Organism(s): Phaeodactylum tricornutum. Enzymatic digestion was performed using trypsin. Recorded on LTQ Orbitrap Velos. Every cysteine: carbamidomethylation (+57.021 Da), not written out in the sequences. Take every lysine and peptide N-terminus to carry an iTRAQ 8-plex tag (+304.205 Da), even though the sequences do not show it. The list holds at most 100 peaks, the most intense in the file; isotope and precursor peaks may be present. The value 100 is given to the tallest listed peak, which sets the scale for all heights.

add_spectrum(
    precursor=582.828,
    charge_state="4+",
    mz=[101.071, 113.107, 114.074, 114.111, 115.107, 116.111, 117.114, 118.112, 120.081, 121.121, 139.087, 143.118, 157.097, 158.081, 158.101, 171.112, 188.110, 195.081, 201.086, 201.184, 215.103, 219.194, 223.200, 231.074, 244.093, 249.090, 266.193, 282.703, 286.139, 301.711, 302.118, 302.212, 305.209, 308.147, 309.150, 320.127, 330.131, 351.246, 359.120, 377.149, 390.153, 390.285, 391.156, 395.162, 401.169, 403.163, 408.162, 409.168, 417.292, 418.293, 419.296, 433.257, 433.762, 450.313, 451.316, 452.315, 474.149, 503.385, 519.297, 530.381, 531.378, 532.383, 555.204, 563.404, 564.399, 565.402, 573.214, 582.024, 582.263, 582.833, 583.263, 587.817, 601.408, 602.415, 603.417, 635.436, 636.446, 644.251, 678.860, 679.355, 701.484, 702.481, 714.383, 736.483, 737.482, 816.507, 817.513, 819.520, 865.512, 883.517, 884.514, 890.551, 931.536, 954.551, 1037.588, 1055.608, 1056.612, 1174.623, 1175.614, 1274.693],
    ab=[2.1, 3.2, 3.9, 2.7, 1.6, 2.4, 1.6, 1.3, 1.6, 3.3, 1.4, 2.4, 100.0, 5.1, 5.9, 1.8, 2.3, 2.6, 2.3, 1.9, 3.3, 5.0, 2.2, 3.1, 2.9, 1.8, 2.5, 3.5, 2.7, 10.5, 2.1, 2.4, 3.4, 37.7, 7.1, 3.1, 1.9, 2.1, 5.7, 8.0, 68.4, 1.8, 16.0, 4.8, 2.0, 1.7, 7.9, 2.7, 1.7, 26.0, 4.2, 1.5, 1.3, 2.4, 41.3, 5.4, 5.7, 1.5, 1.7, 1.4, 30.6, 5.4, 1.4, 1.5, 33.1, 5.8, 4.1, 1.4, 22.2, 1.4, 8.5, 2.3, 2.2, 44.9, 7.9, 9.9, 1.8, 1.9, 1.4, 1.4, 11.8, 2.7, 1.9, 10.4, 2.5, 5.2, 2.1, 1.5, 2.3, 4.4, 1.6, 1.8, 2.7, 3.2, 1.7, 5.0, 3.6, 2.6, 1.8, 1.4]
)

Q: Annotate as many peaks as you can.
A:
y1+	451.316
y2+	564.399
y2++	282.703
y3+	635.436
y4+	736.483
y5+	883.517
y6+	954.551
y7+	1055.608
b1+	418.293
b2+	531.378
b3+	602.415
b4+	701.484
b5+	816.507
b6+	931.536
b8+	1174.623
y5-CH4SO+	819.520
y5-H2O+	865.512
y5-H2O++	433.257
y6-CH4SO+	890.551
y7-H2O+	1037.588
y7-H2O++	519.297
a2+	503.385
int AV-CO	143.118
int AV	171.112
int VD	215.103
int DQ	244.093
int M[Oxidation]T	249.090
int AVD	286.139
int TAM[Oxidation]-H2O	302.118
int TAM[Oxidation]	320.127
int DDQ	359.120
imm. Q	101.071
intact tag	305.209
reporter	113.107
reporter	114.111
reporter	115.107
reporter	116.111
reporter	117.114
reporter	118.112
reporter	121.121
b1+ 13C	419.296
y5-H2O++ 13C	433.762
y1+ 13C	452.315
b2+ 13C	532.383
y2+ 13C	565.402
b3+ 13C	603.417
b4+ 13C	702.481
y4+ 13C	737.482
b5+ 13C	817.513
y5+ 13C	884.514
y7+ 13C	1056.612

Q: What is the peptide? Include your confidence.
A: LIAVDDQDVTAM[Oxidation]TAIK (very strong, 99%)